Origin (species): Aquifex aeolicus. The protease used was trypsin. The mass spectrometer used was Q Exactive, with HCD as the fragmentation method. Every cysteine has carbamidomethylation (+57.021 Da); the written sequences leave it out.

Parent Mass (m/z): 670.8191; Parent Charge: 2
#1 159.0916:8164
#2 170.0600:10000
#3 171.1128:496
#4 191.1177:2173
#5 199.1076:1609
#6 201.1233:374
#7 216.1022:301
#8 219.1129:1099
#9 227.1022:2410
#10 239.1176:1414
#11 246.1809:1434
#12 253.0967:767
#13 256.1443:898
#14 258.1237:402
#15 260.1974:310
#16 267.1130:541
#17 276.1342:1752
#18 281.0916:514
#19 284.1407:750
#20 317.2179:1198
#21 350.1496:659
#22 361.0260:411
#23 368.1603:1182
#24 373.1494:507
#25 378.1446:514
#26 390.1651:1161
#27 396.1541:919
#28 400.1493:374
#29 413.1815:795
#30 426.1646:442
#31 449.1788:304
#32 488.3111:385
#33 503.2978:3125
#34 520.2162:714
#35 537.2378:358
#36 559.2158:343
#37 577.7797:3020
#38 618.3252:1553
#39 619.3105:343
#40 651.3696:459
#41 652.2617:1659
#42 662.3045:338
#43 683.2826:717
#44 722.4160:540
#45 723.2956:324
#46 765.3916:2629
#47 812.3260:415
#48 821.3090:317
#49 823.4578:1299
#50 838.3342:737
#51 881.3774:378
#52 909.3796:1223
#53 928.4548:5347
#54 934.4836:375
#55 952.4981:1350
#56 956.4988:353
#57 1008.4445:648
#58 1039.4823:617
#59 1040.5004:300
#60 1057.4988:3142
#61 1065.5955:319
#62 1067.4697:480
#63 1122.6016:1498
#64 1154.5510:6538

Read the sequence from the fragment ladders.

The 2+ precursor ion, m/z 670.8191, has neutral mass 1339.624 Da.

The y series is read from the C-terminus and starts from water plus a proton (19.018):
y2 246.1809: +227.1631 = a gap, perhaps K + V
y3 317.2179: +71.0370 = A
y4 503.2978: +186.0799 = W
y5 618.3252: +115.0274 = D
y6 765.3916: +147.0664 = F
y7 928.4548: +163.0632 = Y
y8 1057.4988: +129.0440 = E
y9 1154.5510: +97.0522 = P
MH+ minus the last y ion: 186.08 = W

The b-ion series, read from the N-terminus, with a start of 1.007 (one proton):
b2 284.1407: +283.1334 = a gap, perhaps P + W
b3 413.1815: +129.0408 = E
b ion 838.3342: +425.1527 = unidentified residues

What the steps support is WPEYFDWA{227.1631}; they leave the rest open.

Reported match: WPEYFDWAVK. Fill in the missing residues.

Gap 227.1631 -> VK (227.163)
Whole peptide: calculated 1339.624 Da, measured 1339.624.

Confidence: 0.99
Peak identities: [(159.0916, "W immonium"), (171.1128, "int(AV)"), (199.1076, "int(PE-CO)"), (227.1022, "int(PE)"), (246.1809, "y2"), (256.1443, "a2"), (258.1237, "int(WA)"), (284.1407, "b2"), (317.2179, "y3"), (373.1494, "int(DWA)"), (390.1651, "int(PEY)"), (413.1815, "b3"), (426.1646, "int(YFD)"), (449.1788, "int(FDW)"), (503.2978, "y4"), (520.2162, "int(FDWA)"), (537.2378, "int(PEYF)"), (577.7797, "y9 2+"), (618.3252, "y5"), (652.2617, "int(PEYFD)"), (662.3045, "p-NH3 2+"), (765.3916, "y6"), (838.3342, "b6"), (928.4548, "y7"), (1039.4823, "y8-H2O"), (1057.4988, "y8"), (1154.5510, "y9")]